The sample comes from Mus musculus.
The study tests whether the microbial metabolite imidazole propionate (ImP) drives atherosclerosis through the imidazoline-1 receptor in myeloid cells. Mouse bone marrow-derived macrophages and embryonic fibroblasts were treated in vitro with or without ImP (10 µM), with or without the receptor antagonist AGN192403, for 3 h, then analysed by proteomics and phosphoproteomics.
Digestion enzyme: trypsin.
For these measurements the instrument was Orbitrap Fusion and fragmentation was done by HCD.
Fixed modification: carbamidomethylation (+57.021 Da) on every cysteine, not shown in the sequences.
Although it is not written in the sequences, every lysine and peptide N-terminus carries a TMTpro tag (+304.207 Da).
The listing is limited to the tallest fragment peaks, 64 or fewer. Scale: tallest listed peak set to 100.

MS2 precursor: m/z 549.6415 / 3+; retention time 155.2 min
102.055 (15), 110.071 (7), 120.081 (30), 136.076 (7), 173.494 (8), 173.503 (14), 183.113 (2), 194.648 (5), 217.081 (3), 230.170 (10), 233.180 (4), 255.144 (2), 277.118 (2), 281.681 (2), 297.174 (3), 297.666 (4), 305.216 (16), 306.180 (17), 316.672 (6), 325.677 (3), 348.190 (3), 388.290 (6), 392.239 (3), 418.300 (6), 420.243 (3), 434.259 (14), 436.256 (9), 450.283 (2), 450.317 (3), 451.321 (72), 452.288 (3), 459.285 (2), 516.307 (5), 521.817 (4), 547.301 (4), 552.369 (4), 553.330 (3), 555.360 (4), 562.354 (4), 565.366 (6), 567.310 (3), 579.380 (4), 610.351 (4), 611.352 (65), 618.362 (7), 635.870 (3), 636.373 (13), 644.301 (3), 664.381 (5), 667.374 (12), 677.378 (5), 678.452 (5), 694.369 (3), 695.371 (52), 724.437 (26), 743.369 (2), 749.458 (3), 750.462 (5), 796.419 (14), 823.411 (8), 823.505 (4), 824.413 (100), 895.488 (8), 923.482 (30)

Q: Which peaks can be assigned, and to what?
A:
mz,ion
451.321,y1
611.352,y2
306.180,y2++
724.437,y3
823.505,y4
434.259,b1
695.371,b3
824.413,b4
923.482,b5
297.666,y2-NH3++
667.374,a3
796.419,a4
895.488,a5
277.118,int. FE
102.055,imm(E)
120.081,imm(F)
305.216,intact tag

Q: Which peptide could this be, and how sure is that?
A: ENFEVLCK
Assignment confidence: 99%
Could also be: n/a

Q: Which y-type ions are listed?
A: y1, y2, y3 and y4.

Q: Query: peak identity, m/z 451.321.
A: Identity of m/z 451.321: y1 - the last residue (K), charge 1+.